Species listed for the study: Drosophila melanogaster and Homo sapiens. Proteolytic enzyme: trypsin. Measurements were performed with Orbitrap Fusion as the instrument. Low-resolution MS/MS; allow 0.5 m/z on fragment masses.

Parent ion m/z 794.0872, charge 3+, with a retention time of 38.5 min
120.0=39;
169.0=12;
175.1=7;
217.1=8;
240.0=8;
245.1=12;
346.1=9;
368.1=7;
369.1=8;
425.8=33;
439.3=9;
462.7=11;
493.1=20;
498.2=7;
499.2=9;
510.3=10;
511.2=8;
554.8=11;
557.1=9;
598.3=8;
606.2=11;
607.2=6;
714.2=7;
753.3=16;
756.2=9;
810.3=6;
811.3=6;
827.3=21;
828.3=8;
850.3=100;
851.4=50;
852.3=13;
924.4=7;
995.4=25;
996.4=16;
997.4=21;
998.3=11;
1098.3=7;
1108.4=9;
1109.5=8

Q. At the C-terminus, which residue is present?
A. Arginine [R].

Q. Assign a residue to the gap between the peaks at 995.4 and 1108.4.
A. The gap amounts to 113.0; the matching residue is leucine or isoleucine (L/I) at residue mass 113.1.

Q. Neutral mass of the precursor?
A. Neutral mass: 2379.240 Da; formula: (m/z − 1.00728) × 3.

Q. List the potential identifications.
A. IGFPAAQAAPAISSTFPFIFGNR (very strong, 99%)

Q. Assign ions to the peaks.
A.
175.1  y1 +R
346.1  y3 +GN
493.1  y4 +F
606.2  y5 +I
753.3  y6 +F
850.3  y7 +P
425.8  y7²⁺
997.4  y8 +F
499.2  y8²⁺
1098.3  y9 +T
557.1  b6
756.2  b8 +QA
827.3  b9 +A
924.4  b10 +P
462.7  b10²⁺
995.4  b11 +A
498.2  b11²⁺
1108.4  b12 +I
554.8  b12²⁺
598.3  b13²⁺ +S
810.3  b9-NH3
120.0  immonium F
828.3  b9 isotope
851.4  y7 isotope
996.4  b11 isotope
998.3  y8 isotope

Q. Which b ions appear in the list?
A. b6, b8, b9, b10, b11, b12 and b13.

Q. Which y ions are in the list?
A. y1, y3, y4, y5, y6, y7, y8 and y9.